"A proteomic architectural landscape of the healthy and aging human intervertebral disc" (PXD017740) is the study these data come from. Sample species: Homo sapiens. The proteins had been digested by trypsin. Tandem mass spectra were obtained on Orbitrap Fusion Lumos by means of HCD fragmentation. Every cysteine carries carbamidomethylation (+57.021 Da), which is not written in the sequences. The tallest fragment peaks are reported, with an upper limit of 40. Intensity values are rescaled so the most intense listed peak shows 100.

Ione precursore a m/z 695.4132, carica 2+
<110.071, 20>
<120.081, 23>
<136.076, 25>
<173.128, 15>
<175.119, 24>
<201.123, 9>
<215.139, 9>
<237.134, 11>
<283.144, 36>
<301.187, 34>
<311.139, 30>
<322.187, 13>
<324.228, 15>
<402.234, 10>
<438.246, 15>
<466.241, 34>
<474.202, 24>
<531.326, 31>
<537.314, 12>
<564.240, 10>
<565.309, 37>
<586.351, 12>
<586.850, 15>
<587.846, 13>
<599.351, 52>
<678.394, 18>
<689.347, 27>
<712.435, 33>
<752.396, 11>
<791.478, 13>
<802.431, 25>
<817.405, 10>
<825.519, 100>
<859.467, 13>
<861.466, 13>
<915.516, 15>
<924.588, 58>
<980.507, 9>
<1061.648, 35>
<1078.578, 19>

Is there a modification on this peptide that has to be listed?
No, none to report.

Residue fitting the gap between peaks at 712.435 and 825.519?
The residue matching the gap of 113.084 is leucine or isoleucine (L/I), residue mass 113.084.

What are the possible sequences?
SLQHVLLPVLDR - high

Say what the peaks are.
110.071 = H immonium, 173.128 = a_2, 175.119 = y_1, 201.123 = b_2, 237.134 = int. HV, 301.187 = a_3, 324.228 = int. LLP, 438.246 = a_4, 466.241 = b_4, 531.326 = y_9(2+), 537.314 = a_5, 565.309 = b_5, 586.351 = y_10-H2O(2+), 586.850 = y_10-H2O(2+) 13C, 599.351 = y_5, 678.394 = b_6, 712.435 = y_6, 791.478 = b_7, 825.519 = y_7, 924.588 = y_8, 1061.648 = y_9

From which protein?
Complement factor D (CFD, P00746), residues 165 to 176.